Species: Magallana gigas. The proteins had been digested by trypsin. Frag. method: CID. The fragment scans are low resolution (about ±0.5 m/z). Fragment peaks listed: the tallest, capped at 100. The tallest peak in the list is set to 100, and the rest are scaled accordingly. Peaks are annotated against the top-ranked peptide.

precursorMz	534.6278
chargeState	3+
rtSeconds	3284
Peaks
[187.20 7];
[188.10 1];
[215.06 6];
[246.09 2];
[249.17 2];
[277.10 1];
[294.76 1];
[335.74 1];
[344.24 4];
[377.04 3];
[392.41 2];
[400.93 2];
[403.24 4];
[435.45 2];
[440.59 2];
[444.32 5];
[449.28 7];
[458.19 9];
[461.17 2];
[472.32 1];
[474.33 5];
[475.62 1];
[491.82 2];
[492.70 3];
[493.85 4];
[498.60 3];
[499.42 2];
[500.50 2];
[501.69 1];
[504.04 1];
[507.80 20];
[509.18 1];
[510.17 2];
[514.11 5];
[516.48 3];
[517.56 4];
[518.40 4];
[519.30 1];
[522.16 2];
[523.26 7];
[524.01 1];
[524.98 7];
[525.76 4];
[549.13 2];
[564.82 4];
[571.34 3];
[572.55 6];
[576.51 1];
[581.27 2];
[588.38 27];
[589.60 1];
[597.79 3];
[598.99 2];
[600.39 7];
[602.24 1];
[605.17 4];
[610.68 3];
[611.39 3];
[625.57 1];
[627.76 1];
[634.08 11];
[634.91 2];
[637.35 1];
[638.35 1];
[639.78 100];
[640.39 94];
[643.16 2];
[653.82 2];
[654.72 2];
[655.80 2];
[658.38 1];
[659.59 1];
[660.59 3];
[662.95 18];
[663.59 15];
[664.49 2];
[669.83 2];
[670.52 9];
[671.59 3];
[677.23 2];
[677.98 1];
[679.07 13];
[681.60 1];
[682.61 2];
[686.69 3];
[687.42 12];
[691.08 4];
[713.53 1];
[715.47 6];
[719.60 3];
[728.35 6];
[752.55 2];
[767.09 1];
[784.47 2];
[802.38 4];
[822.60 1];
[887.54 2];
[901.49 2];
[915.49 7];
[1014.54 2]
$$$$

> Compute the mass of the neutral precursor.
Take the m/z, subtract 1.00728, multiply what remains by 3, and you get 1600.862 Da.

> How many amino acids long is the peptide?
A total of 14 residues.

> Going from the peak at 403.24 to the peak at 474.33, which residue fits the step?
Between the peaks lies a gap of 71.09, matching alanine (A), for which the residue mass is 71.04.

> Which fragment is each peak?
y3+ +QQK 403.24, y4+ +A 474.33, y5+ +N 588.38, y6+ +V 687.42, y8++ +SL 444.32, y12++ 679.07, b6+ 715.47, b7+ +S 802.38, b8+ +L 915.49, b8++ 458.19, b9++ +V 507.80, b10++ +N 564.82, b11++ +A 600.39, y5-NH3+ 571.34

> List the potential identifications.
NMDKLISLVNAQQK
Estimated probability: 99%

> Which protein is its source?
Alpha-mannosidase (A0A8W8ILW0), residues 314 to 327; the same sequence is also encoded elsewhere (other genes: 1).